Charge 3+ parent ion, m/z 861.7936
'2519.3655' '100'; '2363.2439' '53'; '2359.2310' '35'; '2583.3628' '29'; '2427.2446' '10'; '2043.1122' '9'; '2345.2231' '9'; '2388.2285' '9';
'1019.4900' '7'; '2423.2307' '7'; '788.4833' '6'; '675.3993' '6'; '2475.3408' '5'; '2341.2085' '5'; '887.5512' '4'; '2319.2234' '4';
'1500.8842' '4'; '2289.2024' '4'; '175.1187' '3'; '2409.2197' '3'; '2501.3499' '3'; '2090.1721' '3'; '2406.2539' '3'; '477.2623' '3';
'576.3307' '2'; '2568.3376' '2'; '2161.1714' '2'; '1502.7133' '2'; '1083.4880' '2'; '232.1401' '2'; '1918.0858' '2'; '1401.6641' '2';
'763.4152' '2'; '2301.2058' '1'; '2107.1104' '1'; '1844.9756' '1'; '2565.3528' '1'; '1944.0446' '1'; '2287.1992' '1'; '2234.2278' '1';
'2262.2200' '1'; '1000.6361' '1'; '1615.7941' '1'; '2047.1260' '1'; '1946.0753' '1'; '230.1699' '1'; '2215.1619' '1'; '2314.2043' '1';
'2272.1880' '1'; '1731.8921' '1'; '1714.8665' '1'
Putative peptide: (tmtpro)-GDVVIVLTGWRPGSGFTNTM(ox)R
ID confidence: 0.90
PTMs: a TMTpro tag on the N-terminus and oxidation on M20; Molecular formula: C108[13C]7H184N30[15N]2O33S; Monoisotopic mass: 2582.3600 Da; Error: -0.4 ppm; Matched intensity: 25%; Backbone bonds with an ion: 12 of 20; Observed mass: 2582.359 Da
Assignments:
175.1187,y1
477.2623,b2
576.3307,b3
675.3993,b4
788.4833,b5
887.5512,b6
1000.6361,b7
1019.4900,y10-64
1083.4880,y10
1500.8842,b11
1731.8921,y16-64
1844.9756,y17-64
1918.0858,a16
1944.0446,y18-64
1946.0753,b16
2043.1122,y19-64
2047.1260,b17
2107.1104,y19
2161.1714,b18
2234.2278,a19
2262.2200,b19
2583.3628,precursor

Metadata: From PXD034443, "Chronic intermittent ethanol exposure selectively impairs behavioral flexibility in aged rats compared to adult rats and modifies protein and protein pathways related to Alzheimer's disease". Organism(s): Rattus norvegicus. Conditions of this sample: material: hippocampus; time: young adult (8 weeks old at start); tmt mix: ethanol gavage and water gavage rats; fraction: 20. Proteins were digested with trypsin. Instrument: Q Exactive HF.